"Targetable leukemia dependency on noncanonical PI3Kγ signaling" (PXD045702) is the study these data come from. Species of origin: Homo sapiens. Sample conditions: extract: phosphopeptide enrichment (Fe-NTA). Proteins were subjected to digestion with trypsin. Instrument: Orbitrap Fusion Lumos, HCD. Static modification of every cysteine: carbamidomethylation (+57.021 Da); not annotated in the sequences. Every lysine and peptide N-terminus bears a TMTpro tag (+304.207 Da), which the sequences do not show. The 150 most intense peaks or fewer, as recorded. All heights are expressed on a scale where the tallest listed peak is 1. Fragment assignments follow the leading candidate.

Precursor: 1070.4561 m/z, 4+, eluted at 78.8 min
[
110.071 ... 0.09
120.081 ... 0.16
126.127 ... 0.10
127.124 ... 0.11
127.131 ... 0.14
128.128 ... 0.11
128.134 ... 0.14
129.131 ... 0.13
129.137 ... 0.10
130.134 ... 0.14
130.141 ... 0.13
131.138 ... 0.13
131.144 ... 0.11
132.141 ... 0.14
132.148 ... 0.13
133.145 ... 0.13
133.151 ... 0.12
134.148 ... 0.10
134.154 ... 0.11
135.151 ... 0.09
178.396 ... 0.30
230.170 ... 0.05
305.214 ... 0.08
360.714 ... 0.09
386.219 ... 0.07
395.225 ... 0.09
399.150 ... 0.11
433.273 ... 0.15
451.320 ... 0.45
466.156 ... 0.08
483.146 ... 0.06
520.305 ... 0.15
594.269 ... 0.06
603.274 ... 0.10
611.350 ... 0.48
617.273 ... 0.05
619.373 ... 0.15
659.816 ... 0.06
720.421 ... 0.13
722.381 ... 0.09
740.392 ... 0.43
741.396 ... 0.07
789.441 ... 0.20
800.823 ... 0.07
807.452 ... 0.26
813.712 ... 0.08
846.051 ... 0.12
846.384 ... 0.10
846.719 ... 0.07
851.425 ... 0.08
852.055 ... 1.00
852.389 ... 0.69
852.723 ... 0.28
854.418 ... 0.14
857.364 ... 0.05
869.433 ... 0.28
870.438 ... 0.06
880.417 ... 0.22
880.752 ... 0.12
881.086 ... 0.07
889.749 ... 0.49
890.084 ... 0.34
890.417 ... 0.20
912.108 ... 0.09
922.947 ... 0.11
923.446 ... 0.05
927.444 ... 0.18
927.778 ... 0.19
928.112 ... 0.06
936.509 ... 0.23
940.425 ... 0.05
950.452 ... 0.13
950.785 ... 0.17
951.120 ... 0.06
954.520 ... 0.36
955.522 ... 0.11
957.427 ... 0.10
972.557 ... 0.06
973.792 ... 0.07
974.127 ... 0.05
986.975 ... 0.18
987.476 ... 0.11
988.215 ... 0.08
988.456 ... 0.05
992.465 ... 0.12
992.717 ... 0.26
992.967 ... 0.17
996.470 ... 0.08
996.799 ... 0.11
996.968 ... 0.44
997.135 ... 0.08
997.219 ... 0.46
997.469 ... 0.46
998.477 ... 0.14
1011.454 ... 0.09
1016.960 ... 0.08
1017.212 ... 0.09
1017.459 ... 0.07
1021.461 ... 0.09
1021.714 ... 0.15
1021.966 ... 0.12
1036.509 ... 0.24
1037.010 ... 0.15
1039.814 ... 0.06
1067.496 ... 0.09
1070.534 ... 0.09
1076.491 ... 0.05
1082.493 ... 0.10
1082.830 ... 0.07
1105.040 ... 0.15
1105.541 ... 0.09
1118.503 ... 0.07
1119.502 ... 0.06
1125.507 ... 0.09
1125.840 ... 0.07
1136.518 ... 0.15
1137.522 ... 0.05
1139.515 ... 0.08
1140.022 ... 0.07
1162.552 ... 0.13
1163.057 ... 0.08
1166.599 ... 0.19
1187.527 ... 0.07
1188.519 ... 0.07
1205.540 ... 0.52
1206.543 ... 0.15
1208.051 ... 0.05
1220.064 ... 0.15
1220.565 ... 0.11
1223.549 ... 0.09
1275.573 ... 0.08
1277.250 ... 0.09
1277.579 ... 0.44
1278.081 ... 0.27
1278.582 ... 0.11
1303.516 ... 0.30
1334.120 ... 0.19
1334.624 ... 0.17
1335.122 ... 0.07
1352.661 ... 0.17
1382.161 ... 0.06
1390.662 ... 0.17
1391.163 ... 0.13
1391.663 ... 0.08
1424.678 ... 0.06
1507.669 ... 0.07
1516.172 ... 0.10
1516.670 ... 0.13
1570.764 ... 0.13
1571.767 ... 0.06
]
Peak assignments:
imm. H	110.071
imm. F	120.081
reporter	126.127
reporter	127.124
reporter	127.131
reporter	128.128
reporter	128.134
reporter	129.131
reporter	129.137
reporter	130.134
reporter	130.141
reporter	131.138
reporter	131.144
reporter	132.141
reporter	132.148
reporter	133.145
reporter	133.151
reporter	134.148
reporter	134.154
reporter	135.151
whole tag	305.214
internal PDAD	399.150
b1	433.273
y1	451.320
internal HDDD	483.146
b2	520.305
y2	611.350
b3	619.373
b4	720.421
y3-H2O	722.381
y3	740.392
y3 13C	741.396
b5-H2O	789.441
b5	807.452
b19 3+	813.712
y4-H2O	851.425
b20 3+	852.055
b20 3+ 13C	852.389
b20 3+ 13C2	852.723
b13 2+	854.418
y4	869.433
y4 13C	870.438
b21 3+	889.749
b21 3+ 13C	890.084
b21 3+ 13C2	890.417
b14 2+	922.947
b14 2+ 13C	923.446
b22 3+	927.444
b22 3+ 13C	927.778
b22 3+ 13C2	928.112
b6-H2O	936.509
b6	954.520
b6 13C	955.522
b15 2+	986.975
b15 2+ 13C	987.476
b16 2+	1036.509
b16 2+ 13C	1037.010
y6-H3PO4	1067.496
b17 2+	1105.040
b17 2+ 13C	1105.541
b18 2+	1162.552
b18 2+ 13C	1163.057
b8	1166.599
b19 2+	1220.064
b19 2+ 13C	1220.565
b20 2+	1277.579
b20 2+ 13C	1278.081
b20 2+ 13C2	1278.582
b21 2+	1334.120
b21 2+ 13C	1334.624
b21 2+ 13C2	1335.122
b10	1352.661
b22-NH3 2+	1382.161
b22 2+	1390.662
b22 2+ 13C	1391.163
b22 2+ 13C2	1391.663
b12	1570.764
b12 13C	1571.767
Peptide candidates:
* QSVTSFPDADAFHHQVHDDDLLS(ph)S(ph)S(ph)EEECK, 98%
Theoretical neutral mass: 4277.7824 Da | Precursor error: +3.0 ppm | Explained intensity: 62% | Backbone bonds with an ion: 23 of 29 | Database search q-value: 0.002 | Protein match: Emerin (EMD, P50402) | Location: 119-148 | Taxon: Homo sapiens | Residues whose order the peaks leave open: P7-D8, A9-D10, A11-F12, S23-E26